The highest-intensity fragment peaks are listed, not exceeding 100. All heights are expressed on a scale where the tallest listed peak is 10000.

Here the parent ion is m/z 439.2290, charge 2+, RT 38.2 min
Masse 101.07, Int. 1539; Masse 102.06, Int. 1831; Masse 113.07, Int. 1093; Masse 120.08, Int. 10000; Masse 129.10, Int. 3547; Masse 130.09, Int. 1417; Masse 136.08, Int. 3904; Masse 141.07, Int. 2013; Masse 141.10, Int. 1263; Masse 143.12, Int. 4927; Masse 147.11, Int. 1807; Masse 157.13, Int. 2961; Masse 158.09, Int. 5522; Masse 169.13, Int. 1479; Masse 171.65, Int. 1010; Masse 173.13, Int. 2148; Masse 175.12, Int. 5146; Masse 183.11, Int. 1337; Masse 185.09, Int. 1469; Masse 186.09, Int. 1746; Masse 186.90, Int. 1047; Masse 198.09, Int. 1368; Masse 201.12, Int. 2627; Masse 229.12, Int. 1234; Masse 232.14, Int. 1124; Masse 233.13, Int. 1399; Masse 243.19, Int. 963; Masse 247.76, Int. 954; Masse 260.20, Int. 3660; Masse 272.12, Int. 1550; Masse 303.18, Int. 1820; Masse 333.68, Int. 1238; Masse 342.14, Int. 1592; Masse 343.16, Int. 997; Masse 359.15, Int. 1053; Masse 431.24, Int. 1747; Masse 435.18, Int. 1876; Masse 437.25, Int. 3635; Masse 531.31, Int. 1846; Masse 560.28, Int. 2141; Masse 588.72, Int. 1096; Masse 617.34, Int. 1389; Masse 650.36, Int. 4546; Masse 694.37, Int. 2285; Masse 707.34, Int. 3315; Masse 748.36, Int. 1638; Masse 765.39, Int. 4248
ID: GLFEQAGR
Conf.: secure, 99%
Mods: none; Elemental formula: C38H60N12O12; Calculated mass: 876.4454 Da; Matched intensity: 36%; Backbone bonds with an ion: 6 of 7; Species: Cupriavidus metallidurans; Observed mass: 876.443 Da; Residues whose order the peaks leave open: G1-L2
Identified fragments: Imm-Q = 101.07, Imm-E = 102.06, Imm-F = 120.08, a2 = 143.12, y1-NH3 = 158.09, y1 = 175.12, y2 = 232.14, y3 = 303.18, y4 = 431.24, y5 = 560.28, y6 = 707.34

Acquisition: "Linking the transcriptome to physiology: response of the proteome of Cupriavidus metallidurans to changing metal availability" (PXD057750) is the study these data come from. Organism: Cupriavidus metallidurans CH34. Proteolytic enzyme: trypsin. MS/MS on Orbitrap Exploris 480, fragmentation by HCD.